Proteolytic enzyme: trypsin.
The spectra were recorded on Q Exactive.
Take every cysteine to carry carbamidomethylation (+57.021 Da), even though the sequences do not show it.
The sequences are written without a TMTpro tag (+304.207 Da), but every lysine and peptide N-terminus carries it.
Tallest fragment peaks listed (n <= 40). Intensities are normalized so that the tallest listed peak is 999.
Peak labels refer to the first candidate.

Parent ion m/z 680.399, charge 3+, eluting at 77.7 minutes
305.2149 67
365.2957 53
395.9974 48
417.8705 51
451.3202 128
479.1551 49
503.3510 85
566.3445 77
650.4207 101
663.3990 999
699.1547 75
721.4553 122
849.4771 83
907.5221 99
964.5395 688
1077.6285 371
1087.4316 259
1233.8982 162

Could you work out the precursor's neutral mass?
Applying (m/z − 1.00728) × 3 yields 2038.175 Da.

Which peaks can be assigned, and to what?
y1+ 451.3202
y2+ 566.3445
y3+ 663.3990
y4+ 849.4771
b2+ 503.3510
b3+ 650.4207
b4+ 721.4553
b6+ 907.5221
b7+ 964.5395
b8+ 1077.6285
intact tag 305.2149

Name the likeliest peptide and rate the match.
VVFAADGILWPDK (99%)